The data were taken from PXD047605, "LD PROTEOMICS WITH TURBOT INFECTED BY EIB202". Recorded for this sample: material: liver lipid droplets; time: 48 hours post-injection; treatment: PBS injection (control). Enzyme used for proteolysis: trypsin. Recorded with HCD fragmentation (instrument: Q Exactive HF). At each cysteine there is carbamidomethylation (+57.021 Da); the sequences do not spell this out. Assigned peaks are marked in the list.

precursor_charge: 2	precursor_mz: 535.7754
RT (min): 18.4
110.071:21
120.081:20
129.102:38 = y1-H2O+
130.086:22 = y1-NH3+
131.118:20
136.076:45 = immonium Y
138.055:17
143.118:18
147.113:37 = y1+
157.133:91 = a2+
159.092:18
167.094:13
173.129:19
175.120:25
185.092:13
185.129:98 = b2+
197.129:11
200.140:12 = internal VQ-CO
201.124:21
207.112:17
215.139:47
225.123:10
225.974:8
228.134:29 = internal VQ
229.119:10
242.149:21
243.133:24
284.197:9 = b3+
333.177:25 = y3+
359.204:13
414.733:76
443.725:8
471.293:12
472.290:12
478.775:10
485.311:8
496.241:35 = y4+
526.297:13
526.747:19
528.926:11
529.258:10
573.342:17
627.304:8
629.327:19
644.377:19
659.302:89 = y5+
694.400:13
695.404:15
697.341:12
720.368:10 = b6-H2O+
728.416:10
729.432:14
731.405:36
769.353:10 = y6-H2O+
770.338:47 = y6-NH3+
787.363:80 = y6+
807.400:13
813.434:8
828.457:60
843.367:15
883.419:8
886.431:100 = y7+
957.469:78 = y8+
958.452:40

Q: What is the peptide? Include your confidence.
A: LAVQYYGEK, fairly confident, 90%

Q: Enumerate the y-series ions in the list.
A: y1, y3, y4, y5, y6, y7 and y8.

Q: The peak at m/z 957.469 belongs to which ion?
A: The peak at m/z 957.469 comes from y8+, that is, the last 8 residues (AVQYYGEK), charge 1+.

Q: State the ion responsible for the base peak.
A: The ion y7+ accounts for m/z 886.431: the last 7 residues (VQYYGEK), charge 1+.

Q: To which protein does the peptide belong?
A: protein-arginine deiminase (padi2, A0A8D3A3W2), residues 110 to 118; the same sequence is also encoded elsewhere (other genes: 1).